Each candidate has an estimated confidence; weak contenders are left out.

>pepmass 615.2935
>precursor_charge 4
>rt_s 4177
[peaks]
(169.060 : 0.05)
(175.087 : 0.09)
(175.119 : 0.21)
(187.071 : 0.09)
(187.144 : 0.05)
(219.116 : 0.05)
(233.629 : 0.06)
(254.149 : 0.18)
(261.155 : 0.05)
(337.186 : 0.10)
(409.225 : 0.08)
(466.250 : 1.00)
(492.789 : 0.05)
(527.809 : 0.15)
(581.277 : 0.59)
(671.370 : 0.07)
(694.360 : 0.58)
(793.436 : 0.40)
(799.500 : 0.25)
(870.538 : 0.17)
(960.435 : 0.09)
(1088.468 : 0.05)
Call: EGLM(+15.99)TTIHAYTGDQMVLDGPHR
Est. probability: 0.65
Could also be: EGLMTTIHAYTGDQM(+15.99)VLDGPHR 0.25
Fragment matches for the leading candidate: {"169.060": "b2-H2O", "175.119": "y1", "187.071": "b2", "233.629": "y4 2+", "409.225": "y3", "466.250": "y4", "581.277": "y5", "694.360": "y6", "793.436": "y7"}

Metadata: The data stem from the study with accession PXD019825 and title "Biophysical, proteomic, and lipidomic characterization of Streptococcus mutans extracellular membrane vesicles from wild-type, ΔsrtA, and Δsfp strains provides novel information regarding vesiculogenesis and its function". The origin of the sample is Streptococcus mutans serotype C. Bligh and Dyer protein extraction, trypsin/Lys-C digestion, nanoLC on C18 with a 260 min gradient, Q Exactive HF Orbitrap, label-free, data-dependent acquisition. Conditions of this sample: material: cytoplasmic membrane; medium: Terleckyj defined medium; genotype: sfp deletion. Protein cleavage by trypsin. Instrument: Q Exactive HF.